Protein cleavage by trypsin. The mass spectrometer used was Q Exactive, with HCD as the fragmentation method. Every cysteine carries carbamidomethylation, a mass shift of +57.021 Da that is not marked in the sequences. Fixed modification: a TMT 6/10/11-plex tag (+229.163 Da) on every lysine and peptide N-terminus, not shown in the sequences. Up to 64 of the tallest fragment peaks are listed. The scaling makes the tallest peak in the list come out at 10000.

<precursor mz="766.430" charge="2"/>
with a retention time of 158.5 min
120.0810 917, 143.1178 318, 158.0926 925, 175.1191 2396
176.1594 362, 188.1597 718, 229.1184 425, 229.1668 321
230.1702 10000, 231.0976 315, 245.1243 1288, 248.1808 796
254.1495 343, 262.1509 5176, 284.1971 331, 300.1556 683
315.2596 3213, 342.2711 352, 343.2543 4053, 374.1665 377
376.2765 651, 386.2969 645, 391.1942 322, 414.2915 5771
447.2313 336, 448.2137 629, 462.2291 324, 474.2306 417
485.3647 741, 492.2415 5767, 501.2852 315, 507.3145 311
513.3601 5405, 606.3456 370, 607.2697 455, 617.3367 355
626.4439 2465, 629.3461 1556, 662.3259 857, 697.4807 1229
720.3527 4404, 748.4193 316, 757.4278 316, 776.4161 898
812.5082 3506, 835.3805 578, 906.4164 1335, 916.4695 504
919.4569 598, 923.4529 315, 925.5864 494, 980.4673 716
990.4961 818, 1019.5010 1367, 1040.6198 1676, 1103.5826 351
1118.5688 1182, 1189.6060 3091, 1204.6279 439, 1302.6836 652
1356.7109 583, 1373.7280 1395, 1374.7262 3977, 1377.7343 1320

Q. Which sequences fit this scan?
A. {"IAVIADLDTESR": "99%"}

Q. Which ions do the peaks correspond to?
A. 175.1191 is y1; 262.1509 is y2; 391.1942 is y3; 492.2415 is y4; 607.2697 is y5; 720.3527 is y6; 835.3805 is y7; 906.4164 is y8; 1019.5010 is y9; 1118.5688 is y10; 1189.6060 is y11; 343.2543 is b1; 414.2915 is b2; 513.3601 is b3; 626.4439 is b4; 697.4807 is b5; 812.5082 is b6; 925.5864 is b7; 1040.6198 is b8; 158.0926 is y1-NH3; 245.1243 is y2-NH3; 374.1665 is y3-NH3; 474.2306 is y4-H2O; 315.2596 is a1; 386.2969 is a2; 485.3647 is a3; 757.4278 is precursor-H2O++; 229.1184 is internal DL; 231.0976 is internal TE; 284.1971 is internal AVI; 300.1556 is internal IAD; 230.1702 is tag ion

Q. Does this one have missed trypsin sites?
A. None were missed.